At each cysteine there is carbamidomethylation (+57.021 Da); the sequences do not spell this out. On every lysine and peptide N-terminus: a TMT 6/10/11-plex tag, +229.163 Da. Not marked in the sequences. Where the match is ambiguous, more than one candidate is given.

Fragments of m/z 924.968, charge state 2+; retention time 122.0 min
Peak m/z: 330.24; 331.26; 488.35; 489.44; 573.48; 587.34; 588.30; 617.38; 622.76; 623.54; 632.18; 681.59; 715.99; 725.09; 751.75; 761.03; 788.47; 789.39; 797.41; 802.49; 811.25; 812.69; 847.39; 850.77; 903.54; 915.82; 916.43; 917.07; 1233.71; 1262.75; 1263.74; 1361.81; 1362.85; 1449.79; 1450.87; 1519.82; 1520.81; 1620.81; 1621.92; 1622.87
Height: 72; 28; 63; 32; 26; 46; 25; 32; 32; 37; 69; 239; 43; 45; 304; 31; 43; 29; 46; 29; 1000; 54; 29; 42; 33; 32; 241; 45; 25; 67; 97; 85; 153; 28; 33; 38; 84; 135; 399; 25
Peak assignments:
330.24	y3 +TPL
488.35	y5 +SA
587.34	y6 +V
1520.81	y15
573.48	b3 +VDE
1262.75	b10
1361.81	b11 +V
1519.82	b13 +SA
1620.81	b14 +T
Rank 1: VDESADSETVVSATPL
Est. probability: 0.90
Molecular formula: C75[13C]4H130N17[15N]O32
Backbone bonds with an ion: 6 of 15
Source protein: Dolichyl-diphosphooligosaccharide--protein glycosyltransferase 48 kDa subunit (PAPYR_4005, A0ABQ8UM99)
Species: Paratrimastix pyriformis
Measured neutral mass: 1847.921 Da

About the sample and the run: Sample organism: Paratrimastix pyriformis. Sample conditions: material: cells; tmt channels: differential centrifugation subcellular fractions (LOPIT). Digestion was done with trypsin. The peptide ions were fragmented by CID; the mass spectrometer was Orbitrap Fusion. Fragment tolerance: 0.5 m/z.